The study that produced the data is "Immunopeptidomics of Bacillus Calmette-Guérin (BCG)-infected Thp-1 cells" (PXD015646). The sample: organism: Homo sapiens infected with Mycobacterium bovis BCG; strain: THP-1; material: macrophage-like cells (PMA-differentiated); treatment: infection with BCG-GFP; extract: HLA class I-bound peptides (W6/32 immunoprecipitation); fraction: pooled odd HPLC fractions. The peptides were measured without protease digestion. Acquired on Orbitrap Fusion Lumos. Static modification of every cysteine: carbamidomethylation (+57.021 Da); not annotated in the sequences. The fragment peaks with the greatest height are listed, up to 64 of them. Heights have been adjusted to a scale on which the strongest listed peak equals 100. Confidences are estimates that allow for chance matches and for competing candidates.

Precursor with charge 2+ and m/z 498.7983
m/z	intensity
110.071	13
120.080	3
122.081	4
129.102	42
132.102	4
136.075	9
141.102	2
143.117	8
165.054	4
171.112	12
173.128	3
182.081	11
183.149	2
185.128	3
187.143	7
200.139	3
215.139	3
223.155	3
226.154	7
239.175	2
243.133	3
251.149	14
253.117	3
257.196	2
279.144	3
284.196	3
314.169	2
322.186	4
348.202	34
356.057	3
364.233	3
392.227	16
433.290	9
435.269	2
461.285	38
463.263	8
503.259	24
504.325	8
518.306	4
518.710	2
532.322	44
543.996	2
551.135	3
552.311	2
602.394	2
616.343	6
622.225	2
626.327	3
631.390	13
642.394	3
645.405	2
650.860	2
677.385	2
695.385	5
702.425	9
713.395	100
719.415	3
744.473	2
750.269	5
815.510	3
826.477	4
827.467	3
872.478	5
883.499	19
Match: LGIPLHLAY
P(correct): 99%
PTMs: none
Chemical formula: C49H77N11O11
Explained intensity: 62%
Backbone bonds with an ion: 8 of 8
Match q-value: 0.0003
Precursor neutral mass: 995.582 Da
Residues the ladder does not order: none
Peak assignments:
110.071	13	H immonium
120.080	3	?
122.081	4	?
129.102	42	?
132.102	4	?
136.075	9	Y immonium
141.102	2	?
143.117	8	a2
165.054	4	?
171.112	12	b2
173.128	3	?
182.081	11	y1
183.149	2	?
185.128	3	?
187.143	7	?
200.139	3	?
215.139	3	?
223.155	3	?
226.154	7	?
239.175	2	?
243.133	3	?
251.149	14	?
253.117	3	y2
257.196	2	?
279.144	3	?
284.196	3	b3
314.169	2	?
322.186	4	HLA internal
348.202	34	PLH internal
356.057	3	?
364.233	3	LHL internal
392.227	16	?
433.290	9	?
435.269	2	LHLA internal
461.285	38	IPLH internal
463.263	8	?
503.259	24	y4
504.325	8	?
518.306	4	?
518.710	2	?
532.322	44	PLHLA internal
543.996	2	?
551.135	3	?
552.311	2	?
602.394	2	?
616.343	6	y5
622.225	2	?
626.327	3	?
631.390	13	b6
642.394	3	?
645.405	2	?
650.860	2	?
677.385	2	?
695.385	5	?
702.425	9	?
713.395	100	y6
719.415	3	?
744.473	2	b7
750.269	5	?
815.510	3	b8
826.477	4	y7
827.467	3	?
872.478	5	?
883.499	19	y8